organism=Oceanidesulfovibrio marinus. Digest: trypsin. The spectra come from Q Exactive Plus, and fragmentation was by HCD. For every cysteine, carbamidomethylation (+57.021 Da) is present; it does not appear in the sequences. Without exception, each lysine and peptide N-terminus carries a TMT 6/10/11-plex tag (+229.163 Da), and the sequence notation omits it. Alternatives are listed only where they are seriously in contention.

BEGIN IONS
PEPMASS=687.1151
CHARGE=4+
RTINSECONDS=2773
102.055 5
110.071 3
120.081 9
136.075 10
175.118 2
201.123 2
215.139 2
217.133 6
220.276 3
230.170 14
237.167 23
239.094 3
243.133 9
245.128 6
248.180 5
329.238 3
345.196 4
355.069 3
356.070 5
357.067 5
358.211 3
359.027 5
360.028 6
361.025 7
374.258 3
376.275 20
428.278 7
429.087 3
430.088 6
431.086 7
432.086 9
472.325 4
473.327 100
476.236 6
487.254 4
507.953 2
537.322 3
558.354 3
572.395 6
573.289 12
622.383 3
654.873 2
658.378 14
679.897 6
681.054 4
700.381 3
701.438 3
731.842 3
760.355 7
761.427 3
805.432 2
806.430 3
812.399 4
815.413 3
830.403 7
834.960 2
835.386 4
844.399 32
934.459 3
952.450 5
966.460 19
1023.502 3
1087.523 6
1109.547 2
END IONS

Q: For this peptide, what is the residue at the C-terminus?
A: It is lysine (K).

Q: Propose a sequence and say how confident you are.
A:
- VINQYM[+15.9949]DTHN[+0.9840]GPAPFLEVPK - 90%

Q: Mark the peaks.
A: 473.327: y2; 844.399: b13^2; 237.167: y2^2; 376.275: y1; 966.460: b15^2; 230.170: cleaved tag; 136.075: imm(Y); 120.081: imm(F); 243.133: int LE; 760.355: b11^2; 572.395: y3; 217.133: int PF-CO; 245.128: int PF; 1087.523: b17^2; 102.055: imm(E); 487.254: int PFLE; 835.386: b13-H2O^2; 731.842: b10^2; 110.071: imm(H); 701.438: y4; 329.238: b1; 358.211: int PFL; 215.139: int LE-CO; 1109.547: b7

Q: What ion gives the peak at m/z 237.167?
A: Ion y2^2 is the peak at m/z 237.167: the last 2 residues (PK), charge 2+.

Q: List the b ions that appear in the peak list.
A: b1, b7, b10, b11, b13, b15 and b17.

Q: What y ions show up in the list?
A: y1, y2, y3 and y4.